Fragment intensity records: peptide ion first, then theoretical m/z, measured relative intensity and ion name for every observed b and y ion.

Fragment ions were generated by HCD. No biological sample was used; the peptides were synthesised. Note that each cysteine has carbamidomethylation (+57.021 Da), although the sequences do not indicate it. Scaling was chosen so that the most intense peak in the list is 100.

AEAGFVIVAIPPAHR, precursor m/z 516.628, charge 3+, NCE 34
1) 175.119, 11 y1
2) 201.087, 25 b2
3) 240.638, 5 y4++
4) 272.124, 6 b3
5) 289.164, 35 y5++
6) 329.146, 2 b4
7) 345.706, 1 y6++
8) 383.215, 2 y3
9) 430.759, 1 y8++
10) 476.214, 3 b5
11) 480.268, 21 y4
12) 487.301, 1 y9++
13) 575.282, 9 b6
14) 577.320, 100 y5
15) 688.366, 9 b7
16) 690.405, 11 y6
17) 761.442, 18 y7
18) 787.435, 4 b8
19) 858.472, 2 b9
20) 860.510, 12 y8
21) 973.594, 5 y9
22) 1072.663, 1 y10

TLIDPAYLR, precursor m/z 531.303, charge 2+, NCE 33
1) 175.119, 13 y1
2) 215.139, 48 b2
3) 288.203, 2 y2
4) 310.182, 14 y5++
5) 443.250, 2 b4
6) 522.303, 5 y4
7) 619.356, 100 y5
8) 734.383, 29 y6
9) 847.467, 37 y7

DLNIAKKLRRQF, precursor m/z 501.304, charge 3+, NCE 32
1) 166.086, 8 y1
2) 229.118, 10 b2
3) 343.161, 7 b3
4) 424.267, 2 y6++
5) 450.246, 1 y3
6) 456.245, 1 b4
7) 488.314, 5 y7++
8) 523.833, 40 y8++
9) 580.375, 29 y9++
10) 637.396, 100 y10++
11) 693.938, 2 y11++

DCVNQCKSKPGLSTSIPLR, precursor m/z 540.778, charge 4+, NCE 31
1) 175.119, 15 y1
2) 193.132, 16 y3++
3) 249.674, 1 y4++
4) 276.065, 29 b2
5) 288.203, 6 y2
6) 343.713, 1 y6++
7) 375.133, 5 b3
8) 385.256, 100 y3
9) 489.176, 2 b4
10) 498.340, 11 y4
11) 520.809, 7 y10++
12) 557.979, 4 y15+++
13) 584.856, 1 y11++
14) 585.372, 25 y5
15) 595.993, 31 y16+++
16) 617.235, 2 b5
17) 628.372, 3 y12++
18) 629.016, 56 y17+++
19) 682.359, 6 y18+++
20) 686.420, 6 y6
21) 692.420, 3 y13++
22) 737.842, 3 b13++
23) 772.435, 9 y14++
24) 773.452, 12 y7
25) 777.265, 1 b6
26) 788.366, 2 b14++
27) 831.882, 7 b15++
28) 886.536, 1 y8
29) 943.557, 2 y9
30) 1040.610, 4 y10

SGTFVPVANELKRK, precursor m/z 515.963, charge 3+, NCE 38
1) 145.061, 9 b2
2) 147.113, 11 y1
3) 246.108, 16 b3
4) 272.700, 2 y4++
5) 303.214, 7 y2
6) 393.177, 3 b4
7) 394.243, 3 y6++
8) 429.761, 17 y7++
9) 431.309, 7 y3
10) 479.296, 13 y8++
11) 492.245, 1 b5
12) 527.822, 100 y9++
13) 544.393, 10 y4
14) 577.356, 11 y10++
15) 650.890, 1 y11++
16) 673.436, 7 y5
17) 787.478, 13 y6
18) 858.516, 37 y7
19) 957.584, 12 y8
20) 1054.637, 17 y9
21) 1153.705, 1 y10

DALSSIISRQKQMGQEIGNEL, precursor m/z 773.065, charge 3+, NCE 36
1) 132.102, 43 y1
2) 187.071, 100 b2
3) 261.145, 10 y2
4) 300.155, 56 b3
5) 375.187, 3 y3
6) 387.187, 22 b4
7) 474.219, 8 b5
8) 545.293, 7 y5
9) 587.304, 6 b6
10) 664.370, 8 b12++
11) 729.890, 4 b13++
12) 758.401, 4 b14++
13) 822.430, 7 b15++
14) 865.946, 6 y15++
15) 886.952, 10 b16++
16) 943.494, 13 b17++
17) 943.521, 13 b9
18) 966.004, 7 y17++
19) 972.004, 5 b18++
20) 1009.520, 14 y18++
21) 1029.026, 8 b19++
22) 1071.579, 9 b10
23) 1199.674, 7 b11
24) 1327.733, 5 b12

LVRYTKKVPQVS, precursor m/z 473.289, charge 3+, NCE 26
1) 106.050, 25 y1
2) 185.134, 1 b3++
3) 205.118, 22 y2
4) 213.160, 2 b2
5) 266.666, 1 b4++
6) 317.190, 1 b5++
7) 333.177, 1 y3
8) 369.261, 1 b3
9) 381.237, 2 b6++
10) 393.248, 1 y7++
11) 430.230, 6 y4
12) 445.285, 5 b7++
13) 494.819, 19 b8++
14) 529.298, 1 y5
15) 532.324, 1 b4
16) 543.345, 3 b9++
17) 603.354, 2 y10++
18) 607.374, 100 b10++
19) 633.372, 2 b5
20) 652.888, 2 y11++
21) 656.909, 41 b11++
22) 761.467, 2 b6
23) 785.488, 1 y7
24) 889.562, 1 b7
25) 988.630, 2 b8

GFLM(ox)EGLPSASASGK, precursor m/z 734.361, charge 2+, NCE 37
1) 147.113, 5 y1
2) 204.134, 11 y2
3) 205.097, 24 b2
4) 291.166, 24 y3
5) 318.181, 21 b3
6) 352.682, 3 y8++
7) 362.203, 15 y4
8) 409.224, 1 y9++
9) 449.235, 22 y5
10) 465.217, 5 b4
11) 502.256, 3 y11++
12) 520.273, 12 y6
13) 575.774, 1 y12++
14) 594.259, 1 b5
15) 607.305, 9 y7
16) 651.281, 1 b6
17) 704.357, 100 y8
18) 764.365, 1 b7
19) 817.441, 6 y9
20) 874.463, 17 y10
21) 1003.505, 10 y11
22) 1150.541, 2 y12
23) 1263.625, 1 y13

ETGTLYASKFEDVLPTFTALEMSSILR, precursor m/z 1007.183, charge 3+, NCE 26
1) 175.119, 15 y1
2) 231.098, 4 b2
3) 288.203, 13 y2
4) 389.167, 6 b4
5) 401.287, 7 y3
6) 488.319, 23 y4
7) 502.251, 8 b5
8) 575.351, 25 y5
9) 634.339, 3 y11++
10) 665.314, 8 b6
11) 671.812, 30 b12++
12) 706.392, 37 y6
13) 721.346, 22 b13++
14) 733.390, 92 y13++
15) 736.351, 5 b7
16) 777.888, 7 b14++
17) 789.932, 13 y14++
18) 823.383, 5 b8
19) 835.434, 56 y7
20) 948.518, 61 y8
21) 951.478, 11 b9
22) 1019.555, 41 y9
23) 1036.515, 5 b19++
24) 1120.603, 47 y10
25) 1259.649, 8 y22++
26) 1267.672, 20 y11
27) 1342.616, 13 b12
28) 1368.719, 11 y12
29) 1441.685, 17 b13
30) 1465.772, 100 y13
31) 1554.769, 46 b14

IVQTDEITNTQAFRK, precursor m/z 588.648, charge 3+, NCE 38
1) 147.113, 6 y1
2) 213.160, 39 b2
3) 261.163, 1 y4++
4) 303.214, 15 y2
5) 325.193, 1 y5++
6) 341.218, 7 b3
7) 375.716, 4 y6++
8) 432.738, 6 y7++
9) 442.266, 1 b4
10) 450.282, 21 y3
11) 483.262, 18 y8++
12) 521.319, 44 y4
13) 539.804, 12 y9++
14) 557.293, 2 b5
15) 604.325, 10 y10++
16) 649.378, 35 y5
17) 661.839, 7 y11++
18) 686.336, 3 b6
19) 712.362, 10 y12++
20) 750.426, 35 y6
21) 776.392, 3 y13++
22) 825.926, 1 y14++
23) 864.469, 46 y7
24) 965.516, 100 y8
25) 1078.600, 25 y9
26) 1207.643, 13 y10
27) 1322.670, 16 y11
28) 1423.718, 9 y12